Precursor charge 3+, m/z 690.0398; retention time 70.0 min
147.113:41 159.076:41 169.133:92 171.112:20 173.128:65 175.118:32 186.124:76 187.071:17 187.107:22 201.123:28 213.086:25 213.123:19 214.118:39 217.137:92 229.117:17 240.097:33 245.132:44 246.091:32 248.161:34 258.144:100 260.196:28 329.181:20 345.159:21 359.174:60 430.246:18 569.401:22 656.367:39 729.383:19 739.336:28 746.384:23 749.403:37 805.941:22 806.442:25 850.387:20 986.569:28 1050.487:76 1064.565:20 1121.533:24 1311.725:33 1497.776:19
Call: IMNVIGEPIDERGPIK(+58.01)TK, very low
Neutral mass: 2067.098 Da
Fragment matches: 147.113 is y1, 248.161 is y2, 986.569 is y8, 1311.725 is y11, 656.367 is y11++, 749.403 is y13++, 805.941 is y14++, 245.132 is b2, 359.174 is b3, 217.137 is a2, 345.159 is int. MNV, 806.442 is y14++ iso1

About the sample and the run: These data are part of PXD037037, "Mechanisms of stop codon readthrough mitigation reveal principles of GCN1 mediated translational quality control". Species listed for the study: Caenorhabditis elegans and Homo sapiens. Enzyme used for proteolysis: trypsin. The measurements used Q Exactive HF as the mass spectrometer and HCD for fragmentation.